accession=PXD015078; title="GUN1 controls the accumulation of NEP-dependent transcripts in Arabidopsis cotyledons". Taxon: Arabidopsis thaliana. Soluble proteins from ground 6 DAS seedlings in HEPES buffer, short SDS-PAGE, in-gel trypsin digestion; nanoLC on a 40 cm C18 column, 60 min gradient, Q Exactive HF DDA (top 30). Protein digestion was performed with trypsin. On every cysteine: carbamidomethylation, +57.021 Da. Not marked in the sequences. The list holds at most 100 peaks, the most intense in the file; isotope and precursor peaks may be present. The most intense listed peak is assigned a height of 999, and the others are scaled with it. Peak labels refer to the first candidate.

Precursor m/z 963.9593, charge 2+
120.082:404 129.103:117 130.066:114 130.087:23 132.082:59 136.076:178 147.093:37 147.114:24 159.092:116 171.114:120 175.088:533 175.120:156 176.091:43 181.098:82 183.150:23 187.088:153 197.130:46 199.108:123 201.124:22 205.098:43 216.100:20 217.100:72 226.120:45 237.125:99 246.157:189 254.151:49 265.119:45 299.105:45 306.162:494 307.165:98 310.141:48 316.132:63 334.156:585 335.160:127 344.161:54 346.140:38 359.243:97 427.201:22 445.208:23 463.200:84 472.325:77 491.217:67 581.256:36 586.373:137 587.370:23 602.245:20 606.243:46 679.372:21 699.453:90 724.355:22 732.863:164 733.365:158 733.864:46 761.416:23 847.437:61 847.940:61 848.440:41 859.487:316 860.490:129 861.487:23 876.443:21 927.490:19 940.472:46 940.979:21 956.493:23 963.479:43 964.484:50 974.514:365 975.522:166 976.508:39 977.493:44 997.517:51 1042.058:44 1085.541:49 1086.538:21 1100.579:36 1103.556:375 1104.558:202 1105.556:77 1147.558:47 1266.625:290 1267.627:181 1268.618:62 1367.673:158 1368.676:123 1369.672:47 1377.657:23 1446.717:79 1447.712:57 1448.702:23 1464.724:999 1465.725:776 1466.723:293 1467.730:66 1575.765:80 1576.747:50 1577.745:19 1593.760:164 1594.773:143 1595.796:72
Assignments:
175.120: y1
246.157: y2
359.243: y3
472.325: y4
586.373: y5
699.453: y6
859.487: y7
974.514: y8
1103.556: y9
1266.625: y10
1367.673: y11
1464.724: y12
732.863: y12++
1593.760: y13
334.156: b2
463.200: b3
956.493: y8-H2O
1085.541: y9-H2O
1446.717: y12-H2O
724.355: y12-NH3++
1575.765: y13-H2O
1576.747: y13-NH3
306.162: a2
171.114: int PT-CO
181.098: int PT-H2O
199.108: int PT
237.125: int TY-CO
265.119: int TY
316.132: int WE
491.217: int EPTY
606.243: int PTYED
120.082: imm F
136.076: imm Y
159.092: imm W
307.165: a2 iso1
335.160: b2 iso1
733.365: y12++ iso1
733.864: y12++ iso2
860.490: y7 iso1
861.487: y7 iso2
975.522: y8 iso1
1086.538: y9-H2O iso1
1104.558: y9 iso1
1105.556: y9 iso2
1267.627: y10 iso1
1368.676: y11 iso1
1369.672: y11 iso2
1447.712: y12-H2O iso1
1465.725: y12 iso1
1466.723: y12 iso2
1467.730: y12 iso3
1577.745: y13-NH3 iso1
1594.773: y13 iso1
Likeliest peptide: FWEPTYEDCLNLIAR, probability 99%
PTMs: only the fixed ones; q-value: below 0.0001; Observed mass: 1925.904 Da; Order not shown by the fragments: F1-W2